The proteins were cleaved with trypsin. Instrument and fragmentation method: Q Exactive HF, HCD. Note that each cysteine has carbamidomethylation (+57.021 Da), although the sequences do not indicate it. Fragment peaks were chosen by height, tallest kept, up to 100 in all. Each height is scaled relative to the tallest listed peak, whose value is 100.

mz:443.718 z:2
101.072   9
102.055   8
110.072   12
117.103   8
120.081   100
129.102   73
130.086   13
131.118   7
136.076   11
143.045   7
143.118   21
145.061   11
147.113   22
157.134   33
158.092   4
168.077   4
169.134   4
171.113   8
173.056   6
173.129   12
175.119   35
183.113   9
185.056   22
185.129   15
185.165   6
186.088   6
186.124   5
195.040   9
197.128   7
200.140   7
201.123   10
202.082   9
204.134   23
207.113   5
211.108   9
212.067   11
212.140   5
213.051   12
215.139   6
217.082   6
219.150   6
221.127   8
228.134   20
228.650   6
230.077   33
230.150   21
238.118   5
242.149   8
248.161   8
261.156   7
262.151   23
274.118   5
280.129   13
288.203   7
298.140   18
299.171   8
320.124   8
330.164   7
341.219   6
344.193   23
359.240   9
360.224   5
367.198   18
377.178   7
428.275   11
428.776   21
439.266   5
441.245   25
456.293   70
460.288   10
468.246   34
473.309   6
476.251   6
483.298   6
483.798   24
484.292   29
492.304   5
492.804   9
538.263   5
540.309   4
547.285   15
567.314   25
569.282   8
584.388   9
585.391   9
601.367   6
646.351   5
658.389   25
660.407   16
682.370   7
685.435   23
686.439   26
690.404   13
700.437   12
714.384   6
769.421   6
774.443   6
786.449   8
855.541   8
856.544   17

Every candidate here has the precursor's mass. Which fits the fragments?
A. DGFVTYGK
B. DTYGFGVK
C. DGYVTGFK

A. Looking at matched b and y ions, we get 8 for A, 2 for B and 3 for C.

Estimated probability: 0.99
Annotation: 120.081 (imm(F)), 129.102 (y1-H2O), 130.086 (y1-NH3), 136.076 (imm(Y)), 145.061 (a2), 147.113 (y1), 173.056 (b2), 186.124 (y2-H2O), 204.134 (y2), 320.124 (b3), 367.198 (y3), 468.246 (y4), 567.314 (y5), 714.384 (y6)
Likely interfering peptide: AIVQLVNK/2 at m/z 442.78, with 185.129 (b2), 261.156 (y2), 360.224 (y3), 473.309 (y4), 601.367 (y5), 700.437 (y6)